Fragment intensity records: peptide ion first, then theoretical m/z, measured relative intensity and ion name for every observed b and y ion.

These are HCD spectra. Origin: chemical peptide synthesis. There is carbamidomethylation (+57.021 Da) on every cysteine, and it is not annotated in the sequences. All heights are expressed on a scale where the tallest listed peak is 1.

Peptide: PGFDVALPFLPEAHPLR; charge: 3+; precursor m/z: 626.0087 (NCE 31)
m/z=155.081 | height=0.070 | label=b2; m/z=175.119 | height=0.030 | label=y1; m/z=261.661 | height=0.010 | label=y4++; m/z=302.150 | height=0.040 | label=b3; m/z=385.256 | height=0.110 | label=y3; m/z=410.227 | height=0.470 | label=y7++; m/z=417.177 | height=0.200 | label=b4; m/z=466.769 | height=0.080 | label=y8++; m/z=516.245 | height=0.060 | label=b5; m/z=522.315 | height=0.070 | label=y4;
m/z=587.282 | height=0.120 | label=b6; m/z=588.830 | height=0.210 | label=y10++; m/z=593.352 | height=0.140 | label=y5; m/z=645.372 | height=0.020 | label=y11++; m/z=680.890 | height=0.010 | label=y12++; m/z=700.366 | height=0.340 | label=b7; m/z=722.394 | height=0.070 | label=y6; m/z=787.938 | height=0.010 | label=y14++; m/z=797.419 | height=0.010 | label=b8; m/z=819.447 | height=1.000 | label=y7;
m/z=889.983 | height=0.010 | label=y16++; m/z=932.531 | height=0.080 | label=y8; m/z=944.488 | height=0.170 | label=b9; m/z=1057.572 | height=0.040 | label=b10; m/z=1079.600 | height=0.050 | label=y9; m/z=1176.652 | height=0.150 | label=y10; m/z=1289.736 | height=0.010 | label=y11

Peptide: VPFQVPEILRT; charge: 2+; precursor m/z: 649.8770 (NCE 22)
m/z=197.128 | height=0.140 | label=b2; m/z=276.167 | height=0.030 | label=y2; m/z=344.197 | height=0.090 | label=b3; m/z=389.251 | height=0.030 | label=y3; m/z=472.255 | height=0.240 | label=b4; m/z=502.335 | height=0.040 | label=y4; m/z=551.816 | height=0.150 | label=y9++; m/z=571.324 | height=0.520 | label=b5; m/z=590.348 | height=0.080 | label=b10++; m/z=600.343 | height=0.930 | label=y10++;
m/z=728.430 | height=1.000 | label=y6; m/z=797.419 | height=0.030 | label=b7; m/z=827.499 | height=0.260 | label=y7; m/z=910.503 | height=0.020 | label=b8; m/z=955.557 | height=0.160 | label=y8; m/z=1023.587 | height=0.030 | label=b9; m/z=1102.625 | height=0.220 | label=y9; m/z=1199.678 | height=0.030 | label=y10

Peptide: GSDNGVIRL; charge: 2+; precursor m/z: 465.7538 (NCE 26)
m/z=132.102 | height=0.060 | label=y1; m/z=145.061 | height=0.230 | label=b2; m/z=260.088 | height=0.070 | label=b3; m/z=288.203 | height=0.470 | label=y2; m/z=336.214 | height=0.030 | label=y6++; m/z=374.131 | height=0.090 | label=b4; m/z=393.727 | height=0.030 | label=y7++; m/z=400.206 | height=0.050 | label=b8++; m/z=401.287 | height=1.000 | label=y3; m/z=431.152 | height=0.040 | label=b5;
m/z=437.243 | height=0.040 | label=y8++; m/z=500.355 | height=0.260 | label=y4; m/z=530.221 | height=0.030 | label=b6; m/z=557.377 | height=0.730 | label=y5; m/z=643.305 | height=0.020 | label=b7; m/z=671.420 | height=0.450 | label=y6; m/z=786.447 | height=0.400 | label=y7; m/z=799.406 | height=0.040 | label=b8

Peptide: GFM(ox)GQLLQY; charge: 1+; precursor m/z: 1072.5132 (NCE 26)
m/z=205.097 | height=0.010 | label=b2; m/z=310.140 | height=0.120 | label=y2; m/z=352.133 | height=0.130 | label=b3; m/z=409.154 | height=0.070 | label=b4; m/z=423.224 | height=0.050 | label=y3; m/z=536.308 | height=0.060 | label=y4; m/z=537.213 | height=0.420 | label=b5; m/z=650.297 | height=0.990 | label=b6; m/z=664.366 | height=0.050 | label=y5; m/z=721.388 | height=0.060 | label=y6;
m/z=763.381 | height=1.000 | label=b7; m/z=868.423 | height=0.090 | label=y7; m/z=891.439 | height=0.570 | label=b8

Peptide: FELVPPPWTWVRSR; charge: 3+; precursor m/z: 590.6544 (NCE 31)
m/z=175.119 | height=0.010 | label=y1; m/z=277.118 | height=0.330 | label=b2; m/z=390.202 | height=0.200 | label=b3; m/z=489.271 | height=0.010 | label=b4; m/z=544.293 | height=0.080 | label=y8++; m/z=592.820 | height=0.170 | label=y9++; m/z=641.346 | height=1.000 | label=y10++; m/z=690.880 | height=0.110 | label=y11++; m/z=747.422 | height=0.120 | label=y12++; m/z=811.944 | height=0.010 | label=y13++;
m/z=1087.580 | height=0.020 | label=y8; m/z=1184.632 | height=0.010 | label=y9